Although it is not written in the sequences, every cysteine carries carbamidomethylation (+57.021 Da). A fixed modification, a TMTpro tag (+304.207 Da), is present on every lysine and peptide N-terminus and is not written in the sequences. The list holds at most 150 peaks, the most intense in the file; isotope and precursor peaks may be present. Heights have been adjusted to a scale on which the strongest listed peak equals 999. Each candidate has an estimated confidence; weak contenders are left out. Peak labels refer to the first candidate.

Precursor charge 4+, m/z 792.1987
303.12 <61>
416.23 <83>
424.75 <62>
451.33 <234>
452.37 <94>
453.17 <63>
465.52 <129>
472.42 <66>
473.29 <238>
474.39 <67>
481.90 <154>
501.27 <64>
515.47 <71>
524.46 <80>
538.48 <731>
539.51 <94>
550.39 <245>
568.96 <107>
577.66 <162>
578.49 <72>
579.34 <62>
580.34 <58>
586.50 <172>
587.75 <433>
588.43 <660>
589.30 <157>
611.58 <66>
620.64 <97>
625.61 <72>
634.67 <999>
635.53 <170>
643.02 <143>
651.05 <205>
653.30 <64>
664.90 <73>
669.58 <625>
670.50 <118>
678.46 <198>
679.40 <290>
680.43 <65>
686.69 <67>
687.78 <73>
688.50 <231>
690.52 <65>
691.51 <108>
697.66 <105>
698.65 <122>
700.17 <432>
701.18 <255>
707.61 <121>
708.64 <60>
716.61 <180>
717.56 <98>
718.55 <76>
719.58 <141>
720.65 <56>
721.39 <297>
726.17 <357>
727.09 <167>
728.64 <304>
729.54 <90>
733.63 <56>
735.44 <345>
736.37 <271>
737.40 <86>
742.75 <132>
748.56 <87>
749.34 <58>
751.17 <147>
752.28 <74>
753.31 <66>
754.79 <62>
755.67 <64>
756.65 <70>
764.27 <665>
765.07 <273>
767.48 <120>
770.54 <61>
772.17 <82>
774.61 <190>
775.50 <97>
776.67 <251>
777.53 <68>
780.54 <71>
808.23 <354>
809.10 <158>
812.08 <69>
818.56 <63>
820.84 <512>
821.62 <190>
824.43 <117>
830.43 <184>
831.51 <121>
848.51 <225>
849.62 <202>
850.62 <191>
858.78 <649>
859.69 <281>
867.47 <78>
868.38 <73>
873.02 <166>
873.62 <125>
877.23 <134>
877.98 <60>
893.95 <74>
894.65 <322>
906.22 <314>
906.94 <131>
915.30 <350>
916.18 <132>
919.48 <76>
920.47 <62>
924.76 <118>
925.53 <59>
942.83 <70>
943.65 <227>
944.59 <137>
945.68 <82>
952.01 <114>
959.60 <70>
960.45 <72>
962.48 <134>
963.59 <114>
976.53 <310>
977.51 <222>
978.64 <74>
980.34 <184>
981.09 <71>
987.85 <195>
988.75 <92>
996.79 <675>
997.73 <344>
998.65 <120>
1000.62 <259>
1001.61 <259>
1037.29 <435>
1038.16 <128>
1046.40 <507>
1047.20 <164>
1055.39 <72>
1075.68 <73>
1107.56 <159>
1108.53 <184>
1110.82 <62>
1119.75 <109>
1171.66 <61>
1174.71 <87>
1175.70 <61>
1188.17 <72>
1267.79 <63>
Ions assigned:
  451.33 y1 +K
  550.39 y2 +V
  679.40 y3 +E
  1171.66 y7
  808.23 y11²⁺
  858.78 y12²⁺ +T
  915.30 y13²⁺ +L
  996.79 y14²⁺ +Y
  1046.40 y15²⁺ +V
  735.44 y16³⁺ +I
  588.43 b3 +AVL
  719.58 b4 +M
  848.51 b5 +E
  962.48 b6 +N
  1075.68 b7 +I
  1174.71 b8 +V
  776.67 b11²⁺ +YLT
  877.23 b13²⁺ +NS
  830.43 b5-H2O
  452.37 y1 13C
  589.30 b3 13C
  680.43 y3 13C
  720.65 b4 13C
  831.51 b5-H2O 13C
  1175.70 b8 13C
Candidates:
1) AVLMENIVYLTNSLELEHIEVK | 0.99
Intensity explained: 24%; Cleavages seen: 14 of 21; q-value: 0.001; Protein match: Leucine--tRNA ligase, cytoplasmic (LARS1, Q9P2J5); Residues: 1018-1039; Protein's organism: Homo sapiens; Precursor neutral mass: 3164.766 Da; Stretches of unproven order: A1-L3, N12-S13, L14-E15, L16-I19

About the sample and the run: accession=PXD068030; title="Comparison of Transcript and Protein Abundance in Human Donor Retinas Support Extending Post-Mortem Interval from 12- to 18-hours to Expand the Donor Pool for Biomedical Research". Species of origin: Homo sapiens. Conditions of this sample: material: retina (macular punch inferior to fovea); mixed in multiplex: post-mortem interval 12 h and 18 h, 7 donors; fraction: high pH fraction 33% acetonitrile. Peptides were generated by digestion with trypsin. Spectra were acquired by CID fragmentation; the instrument was Orbitrap Eclipse. The fragment scans are low resolution (about ±0.5 m/z).